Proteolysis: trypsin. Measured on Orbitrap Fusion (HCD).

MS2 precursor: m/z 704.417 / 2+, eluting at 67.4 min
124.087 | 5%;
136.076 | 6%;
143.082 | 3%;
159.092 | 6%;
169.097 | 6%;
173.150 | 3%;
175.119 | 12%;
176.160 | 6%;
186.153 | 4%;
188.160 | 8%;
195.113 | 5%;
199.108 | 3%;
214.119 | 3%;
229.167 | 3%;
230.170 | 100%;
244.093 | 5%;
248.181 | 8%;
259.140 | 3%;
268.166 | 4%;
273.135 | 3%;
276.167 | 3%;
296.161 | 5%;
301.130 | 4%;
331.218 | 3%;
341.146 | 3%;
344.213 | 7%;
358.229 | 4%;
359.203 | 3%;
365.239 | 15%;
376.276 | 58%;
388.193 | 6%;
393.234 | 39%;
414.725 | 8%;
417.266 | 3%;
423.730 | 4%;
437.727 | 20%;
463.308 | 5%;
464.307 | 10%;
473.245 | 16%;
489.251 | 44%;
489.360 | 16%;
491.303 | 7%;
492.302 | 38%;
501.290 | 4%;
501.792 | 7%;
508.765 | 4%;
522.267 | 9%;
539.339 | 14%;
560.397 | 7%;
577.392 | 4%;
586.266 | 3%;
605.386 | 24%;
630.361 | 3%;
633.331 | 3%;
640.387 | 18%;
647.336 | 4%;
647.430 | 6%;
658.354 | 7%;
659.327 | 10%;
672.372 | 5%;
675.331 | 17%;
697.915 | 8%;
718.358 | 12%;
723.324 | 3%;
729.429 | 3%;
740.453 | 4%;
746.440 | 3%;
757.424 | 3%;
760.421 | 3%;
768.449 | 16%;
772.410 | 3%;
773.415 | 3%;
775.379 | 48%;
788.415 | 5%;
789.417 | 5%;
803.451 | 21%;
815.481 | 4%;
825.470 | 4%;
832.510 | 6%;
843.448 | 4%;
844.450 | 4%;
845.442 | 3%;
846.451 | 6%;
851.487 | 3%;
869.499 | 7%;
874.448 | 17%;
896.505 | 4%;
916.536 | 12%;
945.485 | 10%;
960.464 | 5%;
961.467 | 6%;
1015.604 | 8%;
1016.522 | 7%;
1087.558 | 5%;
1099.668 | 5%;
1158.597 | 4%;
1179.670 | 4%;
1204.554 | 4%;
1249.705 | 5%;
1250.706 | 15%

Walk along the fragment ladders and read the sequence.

With m/z 704.417 and charge 2+, the precursor has a neutral mass of 1406.819 Da.

y ladder, starting at 19.018 for water plus a proton, read from the C-terminus:
y1 376.276: +357.258 = K(+229.16)
y2 539.339: +163.063 = Y
y3 640.387: +101.048 = T
y4 803.451: +163.064 = Y
y5 916.536: +113.085 = L/I
y6 1015.604: +99.068 = V
Interval from the last y ion to the full peptide (MH+): 392.22 = Y with the terminal +229.16

b-ion ladder, read starting at the N-terminus, from a single proton (1.007):
b1 393.234: +392.227 = Y with the terminal +229.16
b2 492.302: +99.068 = V
b3 605.386: +113.084 = L/I
b4 768.449: +163.063 = Y
b5 869.499: +101.050 = T
Subtract the last b ion from the whole peptide (MH+, less water): 520.32 = a gap, perhaps K(+229.16) + Y

The spectrum matches [TMT6plex]-YVIYTYK[TMT6plex], whose calculated mass is 1406.822 Da. Caveat: nothing in these steps tells L from I.

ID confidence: near certain, 99%
Ions assigned: imm. Y (136.08) | intact tag (230.17) | a1 (365.24) | y1 (376.28) | b1 (393.23) | a2 (464.31) | b2 (492.30) | y2 (539.34) | a3 (577.39) | b3 (605.39) | y3 (640.39) | a4 (740.45) | b4 (768.45) | y4 (803.45) | b5-H2O (851.49) | b5 (869.50) | y5 (916.54) | y6 (1015.60)
Probably co-isolated: [TMT6plex]-GSDWLGDQDAIHYM[Oxidation]TR, charge 3, m/z 704.00; its peaks: y1 (175.12) | y2 (276.17) | b3 (489.25) | y4 (586.27) | b4 (675.33) | y5 (723.32) | b5 (788.42) | b7 (960.46)